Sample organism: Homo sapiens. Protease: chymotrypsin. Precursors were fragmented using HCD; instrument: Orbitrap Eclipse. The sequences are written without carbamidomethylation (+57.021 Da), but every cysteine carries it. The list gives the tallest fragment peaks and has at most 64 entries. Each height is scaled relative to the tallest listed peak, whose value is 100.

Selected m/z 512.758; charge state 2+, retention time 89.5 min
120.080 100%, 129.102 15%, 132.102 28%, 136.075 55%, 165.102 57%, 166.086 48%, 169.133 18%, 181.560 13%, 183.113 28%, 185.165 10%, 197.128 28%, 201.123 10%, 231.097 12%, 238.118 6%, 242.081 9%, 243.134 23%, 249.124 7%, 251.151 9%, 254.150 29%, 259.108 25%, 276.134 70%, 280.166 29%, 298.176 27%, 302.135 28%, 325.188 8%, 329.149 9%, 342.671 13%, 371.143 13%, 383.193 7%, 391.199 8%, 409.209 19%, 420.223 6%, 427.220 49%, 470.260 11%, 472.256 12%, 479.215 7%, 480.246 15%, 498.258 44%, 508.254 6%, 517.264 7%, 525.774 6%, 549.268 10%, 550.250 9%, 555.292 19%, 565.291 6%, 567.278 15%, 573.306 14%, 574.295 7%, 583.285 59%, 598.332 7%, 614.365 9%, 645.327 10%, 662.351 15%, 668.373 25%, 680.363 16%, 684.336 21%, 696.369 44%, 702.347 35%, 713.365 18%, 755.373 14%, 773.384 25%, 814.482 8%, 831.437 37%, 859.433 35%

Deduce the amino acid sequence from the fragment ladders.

Charge 2+ and m/z 512.758 put the neutral mass of the precursor at 1023.501 Da.

From the C-terminus, the y series, with water plus one proton (19.018) as its origin:
y1 166.086: +147.068 = F
y2 329.149: +163.063 = Y
y4 598.332: +269.183 = a gap that could be L/I + R
y5 713.365: +115.033 = D
Going from the last y ion to the whole peptide (MH+): 311.14 = an unread stretch

b series, N-terminal residue first, counted from a proton (1.007):
b ion 583.285: +582.278 = an unread stretch
b ion 696.369: +113.084 = L/I
b ion 859.433: +163.064 = Y
Step from the final b ion to the whole peptide (MH+ - H2O): 147.07 = F

b 583.285 plus y 598.332 differs from the neutral mass plus two protons by 156.10 = R

Result: (311.14 Da)DRLYF, incomplete where a mass is shown. I and L are not distinguished.

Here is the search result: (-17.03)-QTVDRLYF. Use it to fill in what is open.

311.14 = (-17.03)-QTV (calculated 311.148)
Whole peptide: calculated 1023.503 Da, measured 1023.501.

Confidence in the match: 0.99
Matched peaks: 166.086 (y1), 329.149 (y2), 598.332 (y4), 713.365 (y5), 583.285 (b5), 696.369 (b6), 859.433 (b7), 555.292 (a5), 668.373 (a6), 831.437 (a7), 120.080 (imm(F)), 136.075 (imm(Y))